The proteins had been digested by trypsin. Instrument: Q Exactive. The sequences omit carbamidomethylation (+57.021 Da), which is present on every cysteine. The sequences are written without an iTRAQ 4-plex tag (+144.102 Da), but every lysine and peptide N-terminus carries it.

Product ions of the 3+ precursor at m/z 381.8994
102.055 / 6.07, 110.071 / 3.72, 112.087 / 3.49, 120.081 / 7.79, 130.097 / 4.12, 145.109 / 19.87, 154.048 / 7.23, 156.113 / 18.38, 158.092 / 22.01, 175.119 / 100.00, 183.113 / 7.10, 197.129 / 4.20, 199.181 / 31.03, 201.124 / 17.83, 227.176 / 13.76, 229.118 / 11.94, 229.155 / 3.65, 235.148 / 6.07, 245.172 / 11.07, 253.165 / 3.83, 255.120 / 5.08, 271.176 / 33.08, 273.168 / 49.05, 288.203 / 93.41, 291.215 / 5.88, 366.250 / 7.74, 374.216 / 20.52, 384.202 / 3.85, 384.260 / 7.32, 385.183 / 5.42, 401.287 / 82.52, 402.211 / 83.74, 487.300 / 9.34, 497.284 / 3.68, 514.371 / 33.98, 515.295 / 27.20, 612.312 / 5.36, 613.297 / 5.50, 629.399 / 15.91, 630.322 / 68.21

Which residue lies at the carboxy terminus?
Arginine (R).

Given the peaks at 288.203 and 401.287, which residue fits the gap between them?
A residue mass of 113.084, that of leucine or isoleucine (L/I), matches the observed gap of 113.084.

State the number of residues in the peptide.
It has 8 residues.

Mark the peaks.
175.119	y1 +R
288.203	y2 +L
401.287	y3 +L
514.371	y4 +L
629.399	y5 +D
273.168	b1 +Q
402.211	b2 +E
515.295	b3 +L
630.322	b4 +D
158.092	y1-NH3
271.176	y2-NH3
384.260	y3-NH3
384.202	b2-H2O
385.183	b2-NH3
497.284	b3-H2O
612.312	b4-H2O
613.297	b4-NH3
245.172	a1
374.216	a2
487.300	a3
199.181	internal LL-CO
201.124	internal LD-CO
227.176	internal LL
229.118	internal LD
102.055	Imm-E
112.087	Imm-R-NH3
145.109	whole tag

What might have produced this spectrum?
1. QELDLLLR 0.98

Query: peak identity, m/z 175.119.
Ion: y1. m/z: 175.119. Corresponds to the last residue (R), charge 1+.

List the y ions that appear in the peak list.
y1, y2, y3, y4 and y5.